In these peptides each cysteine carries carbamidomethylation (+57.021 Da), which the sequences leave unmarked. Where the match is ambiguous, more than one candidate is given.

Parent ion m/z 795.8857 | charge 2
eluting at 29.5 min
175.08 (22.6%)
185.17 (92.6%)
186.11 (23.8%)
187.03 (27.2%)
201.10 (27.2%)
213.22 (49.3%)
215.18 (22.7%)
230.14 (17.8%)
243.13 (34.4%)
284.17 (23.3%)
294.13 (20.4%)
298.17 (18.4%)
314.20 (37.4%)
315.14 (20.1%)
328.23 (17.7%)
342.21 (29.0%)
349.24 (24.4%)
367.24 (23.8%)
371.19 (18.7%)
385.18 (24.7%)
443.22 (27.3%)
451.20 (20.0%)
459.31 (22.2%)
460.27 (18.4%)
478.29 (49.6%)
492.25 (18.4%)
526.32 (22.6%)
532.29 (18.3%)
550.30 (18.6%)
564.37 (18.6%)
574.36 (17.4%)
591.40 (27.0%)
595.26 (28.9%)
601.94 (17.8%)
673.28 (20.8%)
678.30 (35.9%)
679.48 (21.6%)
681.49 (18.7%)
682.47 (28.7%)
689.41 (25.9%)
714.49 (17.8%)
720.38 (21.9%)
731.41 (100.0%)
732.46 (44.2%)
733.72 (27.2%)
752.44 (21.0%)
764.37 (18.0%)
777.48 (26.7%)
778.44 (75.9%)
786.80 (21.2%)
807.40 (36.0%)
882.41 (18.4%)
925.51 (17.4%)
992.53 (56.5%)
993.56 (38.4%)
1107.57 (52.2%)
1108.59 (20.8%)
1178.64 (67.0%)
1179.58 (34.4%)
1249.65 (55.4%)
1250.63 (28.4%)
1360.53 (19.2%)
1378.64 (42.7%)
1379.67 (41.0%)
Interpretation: VLEAADGQESIEMAK [firm]
Theoretical neutral mass: 1589.7607 Da
Bonds covered: 10 of 14
Ion assignments:
175.08 (22.6%) (unknown)
185.17 (92.6%) (a(2))
186.11 (23.8%) (unknown)
187.03 (27.2%) (unknown)
201.10 (27.2%) (y(2)-NH3)
213.22 (49.3%) (b(2))
215.18 (22.7%) (unknown)
230.14 (17.8%) (unknown)
243.13 (34.4%) (unknown)
284.17 (23.3%) (unknown)
294.13 (20.4%) (unknown)
298.17 (18.4%) (unknown)
314.20 (37.4%) (a(3))
315.14 (20.1%) (unknown)
328.23 (17.7%) (unknown)
342.21 (29.0%) (b(3))
349.24 (24.4%) (y(3))
367.24 (23.8%) (unknown)
371.19 (18.7%) (unknown)
385.18 (24.7%) (unknown)
443.22 (27.3%) (unknown)
451.20 (20.0%) (unknown)
459.31 (22.2%) (unknown)
460.27 (18.4%) (unknown)
478.29 (49.6%) (y(4))
492.25 (18.4%) (unknown)
526.32 (22.6%) (unknown)
532.29 (18.3%) (unknown)
550.30 (18.6%) (unknown)
564.37 (18.6%) (unknown)
574.36 (17.4%) (y(5)-NH3)
591.40 (27.0%) (y(5))
595.26 (28.9%) (unknown)
601.94 (17.8%) (unknown)
673.28 (20.8%) (unknown)
678.30 (35.9%) (y(6))
679.48 (21.6%) (unknown)
681.49 (18.7%) (unknown)
682.47 (28.7%) (unknown)
689.41 (25.9%) (unknown)
714.49 (17.8%) (unknown)
720.38 (21.9%) (unknown)
731.41 (100.0%) (unknown)
732.46 (44.2%) (unknown)
733.72 (27.2%) (unknown)
752.44 (21.0%) (unknown)
764.37 (18.0%) (unknown)
777.48 (26.7%) (unknown)
778.44 (75.9%) (unknown)
786.80 (21.2%) (precursor-H2O++)
807.40 (36.0%) (y(7))
882.41 (18.4%) (unknown)
925.51 (17.4%) (unknown)
992.53 (56.5%) (y(9))
993.56 (38.4%) (y(9) iso1)
1107.57 (52.2%) (y(10))
1108.59 (20.8%) (y(10) iso1)
1178.64 (67.0%) (y(11))
1179.58 (34.4%) (y(11) iso1)
1249.65 (55.4%) (y(12))
1250.63 (28.4%) (y(12) iso1)
1360.53 (19.2%) (unknown)
1378.64 (42.7%) (y(13))
1379.67 (41.0%) (y(13) iso1)

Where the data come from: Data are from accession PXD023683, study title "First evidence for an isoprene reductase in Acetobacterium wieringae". Sample details: organism: enrichment culture (Acetobacterium wieringae and Comamonas sp.); material: cells; medium: H2/bicarbonate minimal medium; treatment: isoprene; time: 10 days. The digest was prepared with trypsin. The instrument was Orbitrap Fusion Lumos, and the fragmentation method was HCD. MS2 resolution: low (0.5 m/z tolerance).